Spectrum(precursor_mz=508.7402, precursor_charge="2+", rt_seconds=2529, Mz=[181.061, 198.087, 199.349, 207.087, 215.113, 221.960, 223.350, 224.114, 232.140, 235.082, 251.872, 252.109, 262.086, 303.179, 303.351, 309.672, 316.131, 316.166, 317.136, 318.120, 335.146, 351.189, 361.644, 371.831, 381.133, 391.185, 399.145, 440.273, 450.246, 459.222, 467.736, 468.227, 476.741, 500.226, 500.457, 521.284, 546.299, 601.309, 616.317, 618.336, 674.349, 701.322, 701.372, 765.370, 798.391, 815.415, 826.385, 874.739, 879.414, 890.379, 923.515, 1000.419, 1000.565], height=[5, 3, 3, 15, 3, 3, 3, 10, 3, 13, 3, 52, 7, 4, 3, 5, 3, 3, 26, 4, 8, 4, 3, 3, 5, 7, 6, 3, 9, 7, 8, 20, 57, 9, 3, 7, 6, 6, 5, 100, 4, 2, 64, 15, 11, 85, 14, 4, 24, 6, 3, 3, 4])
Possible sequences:
* HNM[+15.9949]PAFAGR, 99%
Modifications: oxidation on M3
Formula: C43H65N15O12S
Monoisotopic mass: 1015.4658 Da
Mass error: +0.1 ppm
Bonds covered: 7 of 8
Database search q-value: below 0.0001
Precursor neutral mass: 1015.466 Da
Order taken from the database: G8-R9
Explained peaks: 215.113 (y(2)-NH3+) | 224.114 (a(2)+) | 232.140 (y(2)+) | 235.082 (b(2)-NH3+) | 252.109 (b(2)+) | 303.179 (y(3)+) | 309.672 (y(6)++) | 316.131 (int(M[+15.9949]PA)) | 316.166 (int(PAF)) | 335.146 (b(3)-CH4SO+) | 381.133 (b(3)-H2O+) | 399.145 (b(3)+) | 450.246 (y(4)+) | 476.741 (precursor-CH4SO++) | 500.226 (precursor-NH3++) | 521.284 (y(5)+) | 601.309 (y(6)-NH3+) | 618.336 (y(6)+) | 701.372 (y(7)-CH4SO+) | 765.370 (y(7)+) | 815.415 (y(8)-CH4SO+) | 879.414 (y(8)+)

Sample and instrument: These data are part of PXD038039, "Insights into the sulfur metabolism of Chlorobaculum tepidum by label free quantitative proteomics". The sample comes from Chlorobaculum tepidum TLS. The sample: material: whole cell lysate; time: 40 hours post incubation. The peptides come from proteins digested with trypsin. Fragmented by HCD.